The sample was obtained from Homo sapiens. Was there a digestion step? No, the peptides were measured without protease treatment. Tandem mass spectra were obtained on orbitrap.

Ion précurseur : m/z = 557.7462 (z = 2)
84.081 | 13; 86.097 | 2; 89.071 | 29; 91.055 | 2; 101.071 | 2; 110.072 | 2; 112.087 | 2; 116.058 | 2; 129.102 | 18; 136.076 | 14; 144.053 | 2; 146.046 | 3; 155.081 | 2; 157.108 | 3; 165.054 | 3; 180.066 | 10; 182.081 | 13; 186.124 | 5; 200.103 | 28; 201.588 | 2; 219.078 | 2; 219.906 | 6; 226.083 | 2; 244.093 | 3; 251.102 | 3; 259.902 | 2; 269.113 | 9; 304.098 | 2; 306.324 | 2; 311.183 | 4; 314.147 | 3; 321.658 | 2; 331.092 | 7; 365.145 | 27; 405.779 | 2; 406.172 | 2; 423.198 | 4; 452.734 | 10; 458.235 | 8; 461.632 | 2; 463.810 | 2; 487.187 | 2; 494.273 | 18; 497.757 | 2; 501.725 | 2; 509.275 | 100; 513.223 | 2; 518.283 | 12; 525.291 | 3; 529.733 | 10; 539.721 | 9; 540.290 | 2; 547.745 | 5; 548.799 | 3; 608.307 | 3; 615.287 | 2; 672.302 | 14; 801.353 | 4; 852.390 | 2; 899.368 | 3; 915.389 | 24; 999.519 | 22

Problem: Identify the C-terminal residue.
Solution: Y, that is, tyrosine.

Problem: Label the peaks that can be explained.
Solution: 182.081 y1; 269.113 y2; 487.187 y4; 615.287 y5; 672.302 y6; 801.353 y7; 915.389 y8; 200.103 b2; 314.147 b3; 251.102 y2-H2O; 608.307 y6-CH4SO; 513.223 y9-H2O^2+; 84.081 K-NH3 immonium; 101.071 Q immonium; 136.076 Y immonium

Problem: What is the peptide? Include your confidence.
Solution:
  AQNEGKAM[Oxidation]SY (confidence 99%)

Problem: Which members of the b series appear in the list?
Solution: b2 and b3.

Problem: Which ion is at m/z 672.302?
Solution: Ion y6 is the peak at m/z 672.302: the last 6 residues (GKAMSY), charge 1+.